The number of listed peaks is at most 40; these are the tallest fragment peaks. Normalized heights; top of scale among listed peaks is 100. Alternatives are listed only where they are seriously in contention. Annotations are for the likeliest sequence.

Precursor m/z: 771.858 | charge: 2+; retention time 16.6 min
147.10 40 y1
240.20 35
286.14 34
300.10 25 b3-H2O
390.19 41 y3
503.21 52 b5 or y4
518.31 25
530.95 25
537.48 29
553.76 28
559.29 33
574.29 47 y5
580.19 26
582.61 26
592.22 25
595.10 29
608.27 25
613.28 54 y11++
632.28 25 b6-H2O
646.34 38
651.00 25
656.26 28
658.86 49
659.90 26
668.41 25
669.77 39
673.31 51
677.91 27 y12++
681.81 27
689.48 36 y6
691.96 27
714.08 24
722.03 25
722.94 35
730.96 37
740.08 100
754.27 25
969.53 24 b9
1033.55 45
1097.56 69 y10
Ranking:
1. TSEKGM(+15.99)GFDALNEK (99%)
Modifications: oxidation on M6 | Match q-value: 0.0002 | From protein: Chaperonin GroEL (groEL, B8I5W0) | Position in protein: 470-483 | Organism: Ruminiclostridium cellulolyticum | Stretches of unproven order: T1-S2, G5-F8, A10-L11, N12-E13

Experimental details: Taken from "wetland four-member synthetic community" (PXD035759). Sample details: organism: Ruminiclostridium cellulolyticum + Desulfovibrio vulgaris + Methanospirillum hungatei + Methanosaeta concilii; strain: H10 + Hildenborough + JF-1 + GP6; material: cells (quad-culture cell pellet); medium: modified VM medium with 10 g/L cellulose. Peptides were produced with trypsin as the protease. Instrument = LTQ Orbitrap Elite; fragmentation = HCD. Fragment tolerance: 0.5 m/z.